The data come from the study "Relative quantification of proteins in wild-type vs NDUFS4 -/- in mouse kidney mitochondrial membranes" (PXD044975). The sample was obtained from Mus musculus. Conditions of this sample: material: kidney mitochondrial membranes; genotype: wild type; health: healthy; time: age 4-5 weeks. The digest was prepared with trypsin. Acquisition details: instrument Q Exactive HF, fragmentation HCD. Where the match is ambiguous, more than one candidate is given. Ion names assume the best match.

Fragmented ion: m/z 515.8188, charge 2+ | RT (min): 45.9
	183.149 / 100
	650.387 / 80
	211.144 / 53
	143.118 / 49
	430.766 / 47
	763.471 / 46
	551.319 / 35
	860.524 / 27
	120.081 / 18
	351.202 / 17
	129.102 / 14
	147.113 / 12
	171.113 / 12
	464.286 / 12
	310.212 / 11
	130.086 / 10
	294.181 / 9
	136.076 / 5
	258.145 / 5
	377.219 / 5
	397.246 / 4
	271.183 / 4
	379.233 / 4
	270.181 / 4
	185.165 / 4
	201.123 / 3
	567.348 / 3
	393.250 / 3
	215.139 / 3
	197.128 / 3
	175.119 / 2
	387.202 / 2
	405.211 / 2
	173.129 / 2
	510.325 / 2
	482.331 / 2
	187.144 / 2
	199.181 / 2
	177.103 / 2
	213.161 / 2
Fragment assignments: 120.081 is F immonium, 129.102 is y1-H2O, 130.086 is y1-NH3, 143.118 is a2, 147.113 is y1, 171.113 is b2, 173.129 is int SL-CO, 183.149 is int PL-CO, 185.165 is int LV-CO, 197.128 is int VP, 201.123 is int SL, 211.144 is int PL, 213.161 is int LV, 258.145 is int SLG, 294.181 is y2, 310.212 is int VPL, 351.202 is y3, 397.246 is int PLVS, 405.211 is int SLGF, 430.766 is y8++, 464.286 is y4, 510.325 is int PLVSL, 551.319 is y5, 567.348 is b6, 650.387 is y6, 763.471 is y7, 860.524 is y8
Sequence: AVPLVSLGFK
Probability correct: 0.99
Calculated mass: 1029.6223 Da | Bonds covered: 8 of 9 | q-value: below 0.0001 | Protein's organism: Mus musculus | Stretches of unproven order: A1-V2